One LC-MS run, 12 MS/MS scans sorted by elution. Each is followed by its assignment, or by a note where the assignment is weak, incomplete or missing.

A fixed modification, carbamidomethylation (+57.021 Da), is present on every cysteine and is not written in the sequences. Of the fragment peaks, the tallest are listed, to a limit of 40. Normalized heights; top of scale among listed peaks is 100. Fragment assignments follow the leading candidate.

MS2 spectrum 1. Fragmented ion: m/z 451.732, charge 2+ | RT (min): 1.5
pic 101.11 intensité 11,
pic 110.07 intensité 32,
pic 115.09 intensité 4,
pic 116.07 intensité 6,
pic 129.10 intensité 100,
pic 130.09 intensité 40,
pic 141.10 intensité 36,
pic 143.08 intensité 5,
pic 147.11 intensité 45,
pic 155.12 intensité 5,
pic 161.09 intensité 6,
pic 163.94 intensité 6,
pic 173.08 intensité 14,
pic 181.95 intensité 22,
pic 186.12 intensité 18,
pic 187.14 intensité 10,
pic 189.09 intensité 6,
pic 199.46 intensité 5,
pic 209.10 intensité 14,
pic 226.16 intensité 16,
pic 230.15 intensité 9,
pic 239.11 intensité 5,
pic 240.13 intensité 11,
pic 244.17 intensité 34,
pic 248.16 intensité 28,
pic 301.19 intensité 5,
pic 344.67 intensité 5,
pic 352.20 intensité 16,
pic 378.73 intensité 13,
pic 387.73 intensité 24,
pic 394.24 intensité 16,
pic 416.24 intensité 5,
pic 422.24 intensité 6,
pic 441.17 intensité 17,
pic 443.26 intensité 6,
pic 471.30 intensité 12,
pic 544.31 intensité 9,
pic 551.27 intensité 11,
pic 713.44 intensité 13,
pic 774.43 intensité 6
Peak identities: nothing assigned
Leading candidate: unidentified

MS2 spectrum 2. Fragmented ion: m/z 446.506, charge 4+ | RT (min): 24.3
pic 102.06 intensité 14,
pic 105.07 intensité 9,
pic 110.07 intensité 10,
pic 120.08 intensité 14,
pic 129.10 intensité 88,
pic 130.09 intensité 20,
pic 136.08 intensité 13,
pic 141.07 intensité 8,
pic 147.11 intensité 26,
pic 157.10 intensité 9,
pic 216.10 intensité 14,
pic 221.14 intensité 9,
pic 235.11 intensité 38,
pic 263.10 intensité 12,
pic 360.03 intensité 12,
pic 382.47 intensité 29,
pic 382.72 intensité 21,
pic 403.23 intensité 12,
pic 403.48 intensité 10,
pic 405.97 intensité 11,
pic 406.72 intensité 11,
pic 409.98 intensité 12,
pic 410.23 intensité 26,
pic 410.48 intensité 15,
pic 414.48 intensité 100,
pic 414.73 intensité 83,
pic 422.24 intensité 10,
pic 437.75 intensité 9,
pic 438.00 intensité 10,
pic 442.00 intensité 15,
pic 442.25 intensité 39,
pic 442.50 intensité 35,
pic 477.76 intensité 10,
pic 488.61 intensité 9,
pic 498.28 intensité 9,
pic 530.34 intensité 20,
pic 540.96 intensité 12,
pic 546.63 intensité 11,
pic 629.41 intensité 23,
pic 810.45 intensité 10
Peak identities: nothing assigned
Leading candidate: unknown

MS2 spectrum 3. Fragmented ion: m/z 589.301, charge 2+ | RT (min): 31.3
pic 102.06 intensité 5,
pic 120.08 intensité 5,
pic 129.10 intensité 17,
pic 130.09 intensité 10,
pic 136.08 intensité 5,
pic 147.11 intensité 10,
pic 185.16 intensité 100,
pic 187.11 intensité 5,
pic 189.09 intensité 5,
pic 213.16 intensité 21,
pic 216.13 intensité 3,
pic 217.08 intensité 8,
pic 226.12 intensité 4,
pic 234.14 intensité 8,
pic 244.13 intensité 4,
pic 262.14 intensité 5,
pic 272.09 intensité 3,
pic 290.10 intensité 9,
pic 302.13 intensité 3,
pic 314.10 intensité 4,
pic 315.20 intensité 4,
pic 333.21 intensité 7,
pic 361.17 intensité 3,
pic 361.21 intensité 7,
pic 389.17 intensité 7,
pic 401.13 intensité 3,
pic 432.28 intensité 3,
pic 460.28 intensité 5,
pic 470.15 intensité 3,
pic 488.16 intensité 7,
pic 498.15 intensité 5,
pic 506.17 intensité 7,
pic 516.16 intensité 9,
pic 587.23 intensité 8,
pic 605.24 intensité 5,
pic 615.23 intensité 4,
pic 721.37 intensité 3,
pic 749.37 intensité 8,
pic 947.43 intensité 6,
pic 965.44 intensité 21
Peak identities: nothing assigned
Leading candidate: unidentified

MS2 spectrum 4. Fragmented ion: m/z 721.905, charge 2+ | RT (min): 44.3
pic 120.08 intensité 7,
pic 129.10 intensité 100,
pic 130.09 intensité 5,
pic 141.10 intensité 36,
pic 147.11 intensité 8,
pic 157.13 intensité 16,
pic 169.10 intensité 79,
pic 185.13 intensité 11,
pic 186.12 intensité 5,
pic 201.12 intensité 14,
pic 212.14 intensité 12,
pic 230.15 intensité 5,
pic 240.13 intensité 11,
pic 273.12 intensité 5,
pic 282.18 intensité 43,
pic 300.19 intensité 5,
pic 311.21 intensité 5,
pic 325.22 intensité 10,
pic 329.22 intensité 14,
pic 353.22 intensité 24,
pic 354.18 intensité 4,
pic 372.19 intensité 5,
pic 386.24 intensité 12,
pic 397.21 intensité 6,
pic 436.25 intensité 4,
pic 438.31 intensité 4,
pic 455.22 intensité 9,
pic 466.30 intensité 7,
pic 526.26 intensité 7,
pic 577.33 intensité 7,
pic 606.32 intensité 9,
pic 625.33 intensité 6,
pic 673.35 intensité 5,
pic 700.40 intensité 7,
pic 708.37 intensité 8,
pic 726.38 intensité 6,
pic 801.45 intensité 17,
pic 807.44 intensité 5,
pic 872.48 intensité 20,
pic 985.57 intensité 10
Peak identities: nothing assigned
Leading candidate: no peptide assigned

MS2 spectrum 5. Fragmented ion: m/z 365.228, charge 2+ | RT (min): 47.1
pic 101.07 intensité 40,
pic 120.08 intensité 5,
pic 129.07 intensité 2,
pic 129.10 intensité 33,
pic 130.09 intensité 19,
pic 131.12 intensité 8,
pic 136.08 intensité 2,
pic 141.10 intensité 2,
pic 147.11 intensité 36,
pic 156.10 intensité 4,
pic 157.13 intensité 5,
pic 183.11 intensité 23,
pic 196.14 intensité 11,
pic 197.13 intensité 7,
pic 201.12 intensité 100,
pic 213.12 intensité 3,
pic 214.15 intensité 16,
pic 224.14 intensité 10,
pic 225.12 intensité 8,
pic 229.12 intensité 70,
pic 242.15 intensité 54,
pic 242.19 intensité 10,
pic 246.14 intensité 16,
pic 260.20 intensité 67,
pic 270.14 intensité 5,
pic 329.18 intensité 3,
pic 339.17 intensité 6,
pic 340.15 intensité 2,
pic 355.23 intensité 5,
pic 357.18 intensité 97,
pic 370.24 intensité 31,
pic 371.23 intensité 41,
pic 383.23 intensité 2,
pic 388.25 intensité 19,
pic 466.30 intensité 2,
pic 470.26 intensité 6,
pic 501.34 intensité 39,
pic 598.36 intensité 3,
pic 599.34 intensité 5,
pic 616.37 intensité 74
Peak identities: 147.11 [y1 +K] | 260.20 [y2 +L] | 388.25 [y4 +GA] | 501.34 [y5 +L] | 229.12 [b2 +DL] | 470.26 [b5 +LGA] | 129.10 [y1-H2O] | 130.09 [y1-NH3] | 242.19 [y2-H2O] | 370.24 [y4-H2O] | 371.23 [y4-NH3] | 201.12 [a2] | 101.07 [int(GA-CO)] | 129.07 [int(GA)] | 242.15 [int(LGA)] | 355.23 [int(LLGA)]
Leading candidate: DLLGALK [0.30]; or IDVAAIK [0.15]; or LLDGALK [0.10]; or LDLGALK [0.10]

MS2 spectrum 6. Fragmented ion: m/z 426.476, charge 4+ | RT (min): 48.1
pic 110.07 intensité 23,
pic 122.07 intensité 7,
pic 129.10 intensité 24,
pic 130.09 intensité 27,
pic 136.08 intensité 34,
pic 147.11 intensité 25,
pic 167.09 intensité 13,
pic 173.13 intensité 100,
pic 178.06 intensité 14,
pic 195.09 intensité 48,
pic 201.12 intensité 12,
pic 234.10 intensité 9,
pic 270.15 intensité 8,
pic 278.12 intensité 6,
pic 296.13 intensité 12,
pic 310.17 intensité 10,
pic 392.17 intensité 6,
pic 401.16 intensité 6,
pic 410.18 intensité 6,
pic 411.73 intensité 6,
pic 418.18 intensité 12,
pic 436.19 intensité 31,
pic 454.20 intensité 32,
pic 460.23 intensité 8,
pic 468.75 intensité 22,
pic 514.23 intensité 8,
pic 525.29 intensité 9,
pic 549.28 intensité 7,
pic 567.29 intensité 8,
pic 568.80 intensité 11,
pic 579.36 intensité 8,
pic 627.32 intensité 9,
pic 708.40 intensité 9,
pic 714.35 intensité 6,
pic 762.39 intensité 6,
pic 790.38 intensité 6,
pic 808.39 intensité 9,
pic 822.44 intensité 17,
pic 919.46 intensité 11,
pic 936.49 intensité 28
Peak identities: 147.11 [y1 +K] | 310.17 [y2 +Y] | 579.36 [y4 +RL] | 708.40 [y5 +E] | 822.44 [y6 +N] | 411.73 [y6²⁺] | 936.49 [y7 +N] | 468.75 [y7²⁺] | 525.29 [y8²⁺ +L] | 568.80 [y9²⁺ +S] | 195.09 [b2 +GH] | 296.13 [b3 +T] | 454.20 [b5 +TG] | 567.29 [b6 +L] | 129.10 [y1-H2O] | 130.09 [y1-NH3] | 919.46 [y7-NH3] | 460.23 [y7-NH3²⁺] | 278.12 [b3-H2O] | 436.19 [b5-H2O] | 549.28 [b6-H2O] | 167.09 [a2] | 173.13 [int(LS-CO)] | 201.12 [int(LS)] | 514.23 [int(NNER)] | 110.07 [Imm-H] | 136.08 [Imm-Y]
Leading candidate: GHTTGLSLNNERLYK [0.99]

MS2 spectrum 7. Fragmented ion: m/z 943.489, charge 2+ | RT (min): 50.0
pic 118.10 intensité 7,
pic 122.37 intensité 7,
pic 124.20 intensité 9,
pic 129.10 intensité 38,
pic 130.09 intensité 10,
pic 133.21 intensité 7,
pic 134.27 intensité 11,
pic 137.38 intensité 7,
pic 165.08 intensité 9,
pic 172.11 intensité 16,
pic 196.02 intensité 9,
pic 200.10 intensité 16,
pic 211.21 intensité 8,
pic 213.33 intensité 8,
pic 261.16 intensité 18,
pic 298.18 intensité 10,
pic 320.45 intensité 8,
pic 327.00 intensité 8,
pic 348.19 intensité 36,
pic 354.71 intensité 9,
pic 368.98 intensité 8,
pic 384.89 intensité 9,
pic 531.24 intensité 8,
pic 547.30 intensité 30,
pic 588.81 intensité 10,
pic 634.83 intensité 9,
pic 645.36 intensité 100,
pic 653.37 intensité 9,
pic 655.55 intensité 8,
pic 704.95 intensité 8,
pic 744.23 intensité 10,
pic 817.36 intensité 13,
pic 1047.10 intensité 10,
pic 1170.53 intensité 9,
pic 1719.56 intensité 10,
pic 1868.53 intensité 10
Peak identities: nothing assigned
Leading candidate: no confident match

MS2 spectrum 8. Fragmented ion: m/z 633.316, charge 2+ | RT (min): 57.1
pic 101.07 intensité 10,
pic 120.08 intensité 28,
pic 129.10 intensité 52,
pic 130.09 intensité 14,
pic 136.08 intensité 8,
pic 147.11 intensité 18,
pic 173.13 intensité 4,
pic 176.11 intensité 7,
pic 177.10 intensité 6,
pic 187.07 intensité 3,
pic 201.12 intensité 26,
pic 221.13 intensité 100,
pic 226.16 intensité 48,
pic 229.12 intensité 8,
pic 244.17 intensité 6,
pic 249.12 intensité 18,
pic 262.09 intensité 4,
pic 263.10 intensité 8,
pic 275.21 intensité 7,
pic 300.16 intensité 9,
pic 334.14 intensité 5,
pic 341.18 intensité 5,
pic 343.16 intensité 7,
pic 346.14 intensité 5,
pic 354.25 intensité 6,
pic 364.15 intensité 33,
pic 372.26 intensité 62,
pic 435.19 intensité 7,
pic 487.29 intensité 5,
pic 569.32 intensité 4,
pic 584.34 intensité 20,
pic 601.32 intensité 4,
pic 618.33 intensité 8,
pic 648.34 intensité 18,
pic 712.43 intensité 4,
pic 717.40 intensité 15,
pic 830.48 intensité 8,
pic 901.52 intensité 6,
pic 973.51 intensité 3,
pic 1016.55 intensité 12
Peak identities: 147.11 [y1 +K] | 648.34 [y6] | 229.12 [b2 +DL] | 343.16 [b3 +N] | 129.10 [y1-H2O] | 130.09 [y1-NH3] | 584.34 [y6-CH4SO] | 712.43 [y7-CH4SO] | 973.51 [y9-CH4SO] | 201.12 [a2] | 601.32 [p-CH4SO²⁺]
Leading candidate: DLNM[Oxidation]KPGM[Oxidation]SLK [0.90]
Probably mixed in: TFDAIVMDPKK (2+, m/z 632.83): 249.12 [b2] | 275.21 [y2] | 364.15 [b3] | 372.26 [y3] | 435.19 [b4] | 487.29 [y4] | 618.33 [y5] | 717.40 [y6] | 830.48 [y7] | 901.52 [y8] | 1016.55 [y9]

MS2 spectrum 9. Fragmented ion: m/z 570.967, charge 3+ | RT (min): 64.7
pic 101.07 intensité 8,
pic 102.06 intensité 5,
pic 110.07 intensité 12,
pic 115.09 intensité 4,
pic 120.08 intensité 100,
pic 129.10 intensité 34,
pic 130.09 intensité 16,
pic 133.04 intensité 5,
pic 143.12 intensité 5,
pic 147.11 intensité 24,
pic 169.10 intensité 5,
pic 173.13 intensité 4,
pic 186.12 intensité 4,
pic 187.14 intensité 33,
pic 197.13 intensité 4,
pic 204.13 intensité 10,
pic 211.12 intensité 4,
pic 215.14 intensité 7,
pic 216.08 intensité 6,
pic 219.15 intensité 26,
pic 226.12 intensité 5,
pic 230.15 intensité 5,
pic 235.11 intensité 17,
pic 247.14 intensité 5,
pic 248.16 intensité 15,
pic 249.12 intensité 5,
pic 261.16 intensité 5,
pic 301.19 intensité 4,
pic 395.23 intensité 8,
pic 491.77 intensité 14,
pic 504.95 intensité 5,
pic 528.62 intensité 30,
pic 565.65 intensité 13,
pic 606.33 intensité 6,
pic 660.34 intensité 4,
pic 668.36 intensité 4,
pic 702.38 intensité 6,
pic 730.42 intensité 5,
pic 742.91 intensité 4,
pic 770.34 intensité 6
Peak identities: nothing assigned
Leading candidate: not identified

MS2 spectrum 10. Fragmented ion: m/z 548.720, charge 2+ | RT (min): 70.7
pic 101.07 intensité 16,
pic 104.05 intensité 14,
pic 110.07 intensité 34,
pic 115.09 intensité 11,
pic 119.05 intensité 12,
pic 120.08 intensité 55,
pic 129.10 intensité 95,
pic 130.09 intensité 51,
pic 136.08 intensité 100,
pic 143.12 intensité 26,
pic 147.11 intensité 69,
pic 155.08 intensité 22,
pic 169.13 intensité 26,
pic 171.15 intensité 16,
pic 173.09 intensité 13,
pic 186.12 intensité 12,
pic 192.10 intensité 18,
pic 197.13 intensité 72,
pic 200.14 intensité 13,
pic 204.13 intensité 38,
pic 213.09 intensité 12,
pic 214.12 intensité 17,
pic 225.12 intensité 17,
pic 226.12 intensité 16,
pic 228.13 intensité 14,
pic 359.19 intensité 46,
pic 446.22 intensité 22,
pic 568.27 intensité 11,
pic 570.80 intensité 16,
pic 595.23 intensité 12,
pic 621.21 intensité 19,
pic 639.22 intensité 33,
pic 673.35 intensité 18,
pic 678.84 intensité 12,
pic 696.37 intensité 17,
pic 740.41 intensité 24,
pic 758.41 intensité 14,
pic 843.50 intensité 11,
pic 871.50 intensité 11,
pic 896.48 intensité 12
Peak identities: nothing assigned
Leading candidate: no reliable match

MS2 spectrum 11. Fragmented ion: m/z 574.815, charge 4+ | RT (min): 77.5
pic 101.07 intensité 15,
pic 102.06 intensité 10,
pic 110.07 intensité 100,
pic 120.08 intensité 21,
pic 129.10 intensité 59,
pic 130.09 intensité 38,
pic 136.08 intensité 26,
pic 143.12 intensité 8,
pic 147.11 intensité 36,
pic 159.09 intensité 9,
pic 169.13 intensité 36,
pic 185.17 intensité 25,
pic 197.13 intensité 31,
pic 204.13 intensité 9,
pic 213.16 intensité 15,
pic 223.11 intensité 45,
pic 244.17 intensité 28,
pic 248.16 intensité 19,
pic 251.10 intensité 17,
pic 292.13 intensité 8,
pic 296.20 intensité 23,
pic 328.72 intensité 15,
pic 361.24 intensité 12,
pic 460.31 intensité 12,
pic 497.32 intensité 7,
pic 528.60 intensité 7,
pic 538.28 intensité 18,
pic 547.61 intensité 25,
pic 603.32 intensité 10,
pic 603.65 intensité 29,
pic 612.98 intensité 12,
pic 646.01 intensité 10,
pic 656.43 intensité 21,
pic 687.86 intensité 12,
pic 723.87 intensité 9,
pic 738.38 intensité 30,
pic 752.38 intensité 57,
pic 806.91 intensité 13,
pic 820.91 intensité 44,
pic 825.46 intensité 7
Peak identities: nothing assigned
Leading candidate: no reliable match

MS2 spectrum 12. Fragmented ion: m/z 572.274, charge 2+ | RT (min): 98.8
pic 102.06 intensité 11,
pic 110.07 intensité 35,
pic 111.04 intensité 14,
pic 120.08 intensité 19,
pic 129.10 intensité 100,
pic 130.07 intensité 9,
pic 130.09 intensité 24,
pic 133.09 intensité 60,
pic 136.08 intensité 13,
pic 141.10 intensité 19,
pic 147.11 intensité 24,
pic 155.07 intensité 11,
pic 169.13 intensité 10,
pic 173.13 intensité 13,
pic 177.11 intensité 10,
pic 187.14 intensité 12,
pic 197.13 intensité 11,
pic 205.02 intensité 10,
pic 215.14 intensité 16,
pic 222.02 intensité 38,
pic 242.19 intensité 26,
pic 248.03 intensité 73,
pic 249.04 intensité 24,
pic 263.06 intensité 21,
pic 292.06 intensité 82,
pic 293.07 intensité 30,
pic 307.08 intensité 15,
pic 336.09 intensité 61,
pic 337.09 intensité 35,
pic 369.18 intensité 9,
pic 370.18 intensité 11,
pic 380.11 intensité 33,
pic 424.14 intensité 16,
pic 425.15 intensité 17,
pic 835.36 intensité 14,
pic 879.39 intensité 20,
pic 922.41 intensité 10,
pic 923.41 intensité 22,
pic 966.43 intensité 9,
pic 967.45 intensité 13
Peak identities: nothing assigned
Leading candidate: unassigned

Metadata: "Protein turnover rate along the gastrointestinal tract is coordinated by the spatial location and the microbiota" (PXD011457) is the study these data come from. The specimen is from Mus musculus. Sample conditions: fraction: SAX fraction pH 11. Enzymatic digestion was performed using trypsin. Note that fragmentation was by HCD.